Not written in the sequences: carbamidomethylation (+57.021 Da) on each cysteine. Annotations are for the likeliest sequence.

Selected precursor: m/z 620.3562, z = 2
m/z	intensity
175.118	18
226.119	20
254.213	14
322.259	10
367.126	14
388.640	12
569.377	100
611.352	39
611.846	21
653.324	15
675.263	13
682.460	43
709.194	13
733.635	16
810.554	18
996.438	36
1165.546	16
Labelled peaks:
175.12	y1
569.38	y5
682.46	y6
810.55	y7
653.32	b6-H2O
611.35	precursor-H2O^2
611.85	precursor-NH3^2
Candidates, best first: {"EEGNKLPIAIR": "90%"}
Modified residues: none
Monoisotopic mass: 1238.6983 Da
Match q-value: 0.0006
Protein: 3-phosphoshikimate 1-carboxyvinyltransferase (aroA, O67494)
Protein's organism: Aquifex aeolicus
Observed mass: 1238.698 Da

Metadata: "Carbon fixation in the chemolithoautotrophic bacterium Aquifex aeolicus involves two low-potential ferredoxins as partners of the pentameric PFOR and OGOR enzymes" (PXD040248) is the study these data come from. The sample is from Aquifex aeolicus. Conditions of this sample: strain: VF5; material: cells; medium: SME mineral medium with H2/CO2 and thiosulfate; time: late exponential phase; extract: soluble fraction. Digest: trypsin. Instrument: Q Exactive (fragmentation by HCD).